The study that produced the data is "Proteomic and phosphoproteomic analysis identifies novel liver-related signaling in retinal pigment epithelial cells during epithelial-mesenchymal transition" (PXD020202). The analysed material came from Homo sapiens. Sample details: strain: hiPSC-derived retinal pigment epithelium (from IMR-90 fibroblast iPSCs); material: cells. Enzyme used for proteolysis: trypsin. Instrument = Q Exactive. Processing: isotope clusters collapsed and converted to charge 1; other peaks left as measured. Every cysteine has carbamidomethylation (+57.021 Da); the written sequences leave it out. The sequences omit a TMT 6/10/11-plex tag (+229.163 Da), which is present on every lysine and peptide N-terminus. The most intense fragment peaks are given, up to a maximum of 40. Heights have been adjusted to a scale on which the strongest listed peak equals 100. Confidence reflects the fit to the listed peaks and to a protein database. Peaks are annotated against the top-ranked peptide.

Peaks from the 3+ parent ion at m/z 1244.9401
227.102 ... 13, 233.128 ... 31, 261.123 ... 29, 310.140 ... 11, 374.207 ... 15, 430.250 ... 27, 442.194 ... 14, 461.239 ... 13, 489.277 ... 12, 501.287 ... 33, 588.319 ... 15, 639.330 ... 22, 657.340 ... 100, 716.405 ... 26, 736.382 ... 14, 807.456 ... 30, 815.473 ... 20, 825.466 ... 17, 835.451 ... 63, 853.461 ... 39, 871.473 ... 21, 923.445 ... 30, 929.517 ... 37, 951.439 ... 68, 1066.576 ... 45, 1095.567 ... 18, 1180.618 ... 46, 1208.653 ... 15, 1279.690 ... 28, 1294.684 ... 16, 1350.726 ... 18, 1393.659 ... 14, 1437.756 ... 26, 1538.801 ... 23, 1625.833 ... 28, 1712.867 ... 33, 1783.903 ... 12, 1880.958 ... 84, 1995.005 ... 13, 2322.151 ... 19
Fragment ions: int(PE) (227.10) | int(PY-CO) (233.13) | int(PY) (261.12) | int(PYL) (374.21) | b(2) (430.25) | int(PETN) (442.19) | int(PYLS) (461.24) | y(4) (489.28) | b(3) (501.29) | b(4) (588.32) | b(5)-H3PO4 (657.34) | y(6) (716.41) | y(7) (815.47) | b(7)-H3PO4 (853.46) | a(7) (923.45) | y(8) (929.52) | b(7) (951.44) | y(9) (1066.58) | y(10) (1180.62) | y(11) (1279.69) | y(12) (1350.73) | b(11)-H2O (1393.66) | y(13) (1437.76) | y(14) (1538.80) | y(15) (1625.83) | y(16) (1712.87) | y(17) (1783.90) | y(18) (1880.96) | y(19) (1995.01) | y(22) (2322.15)
Putative peptide: AEASS(ph)PVPYLSPETNPASSTSAVNHNVNLTNVR (prob. 98%)
Calculated monoisotopic mass: 3731.7995 Da
Precursor mass error: -0.3 ppm
Bond coverage: 20 of 32
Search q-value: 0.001
Organism: Homo sapiens
Residues whose order the peaks leave open: A1-E2, S5-V7, P8-S11, P12-T14, N28-L29, T30-R33